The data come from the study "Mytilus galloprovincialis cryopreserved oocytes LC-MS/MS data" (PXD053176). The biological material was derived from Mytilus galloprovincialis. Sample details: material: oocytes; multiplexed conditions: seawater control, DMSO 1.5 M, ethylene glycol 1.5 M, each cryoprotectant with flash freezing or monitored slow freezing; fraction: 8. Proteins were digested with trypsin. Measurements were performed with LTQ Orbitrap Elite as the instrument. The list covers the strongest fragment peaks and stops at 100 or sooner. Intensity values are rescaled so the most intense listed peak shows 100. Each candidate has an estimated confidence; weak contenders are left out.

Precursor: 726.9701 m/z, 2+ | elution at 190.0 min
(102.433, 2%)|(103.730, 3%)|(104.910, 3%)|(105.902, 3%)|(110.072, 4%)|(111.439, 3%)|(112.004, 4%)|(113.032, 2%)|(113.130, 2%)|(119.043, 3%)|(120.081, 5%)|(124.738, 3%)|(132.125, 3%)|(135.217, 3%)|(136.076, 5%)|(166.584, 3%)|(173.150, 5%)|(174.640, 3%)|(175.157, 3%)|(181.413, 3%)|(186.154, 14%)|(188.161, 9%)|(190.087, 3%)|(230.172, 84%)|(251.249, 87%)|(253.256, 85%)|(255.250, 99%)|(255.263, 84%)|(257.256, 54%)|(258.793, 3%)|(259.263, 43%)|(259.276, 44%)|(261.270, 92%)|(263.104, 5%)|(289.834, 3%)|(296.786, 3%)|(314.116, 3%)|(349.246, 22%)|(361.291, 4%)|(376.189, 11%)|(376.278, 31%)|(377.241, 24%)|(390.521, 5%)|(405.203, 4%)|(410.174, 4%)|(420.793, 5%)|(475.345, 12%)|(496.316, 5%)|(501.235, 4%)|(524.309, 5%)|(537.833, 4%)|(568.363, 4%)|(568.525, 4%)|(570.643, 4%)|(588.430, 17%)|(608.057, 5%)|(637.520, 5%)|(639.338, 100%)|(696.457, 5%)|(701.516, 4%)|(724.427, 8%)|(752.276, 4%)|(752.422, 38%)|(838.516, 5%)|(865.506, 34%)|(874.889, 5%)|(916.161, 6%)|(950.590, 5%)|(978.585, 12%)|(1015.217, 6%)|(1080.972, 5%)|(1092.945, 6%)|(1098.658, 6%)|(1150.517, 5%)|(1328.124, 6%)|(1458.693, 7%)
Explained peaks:
376.278,y1 +K[TMT6plex]
475.345,y2 +V
588.430,y3 +L
701.516,y4 +L
377.241,b1 +[TMT6plex]-F
524.309,b2 +F
639.338,b3 +D
752.422,b4 +I
865.506,b5 +L
978.585,b6 +L
349.246,a1
496.316,a2
724.427,a4
950.590,a6
376.189,internal-FDI
120.081,immonium F
230.172,cleaved tag
Putative IDs:
1) [TMT6plex]-FFDILLVK[TMT6plex]: 0.99
Formula: C67[13C]8H119N11[15N]2O15; Calculated mass: 1451.9158 Da; Explained intensity: 34%; Bond coverage: 7 of 7; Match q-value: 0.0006; Source protein: EF-hand domain-containing protein (MGAL_10B069027, A0A8B6C1I8); Position in protein: 108-115; Order not shown by the fragments: none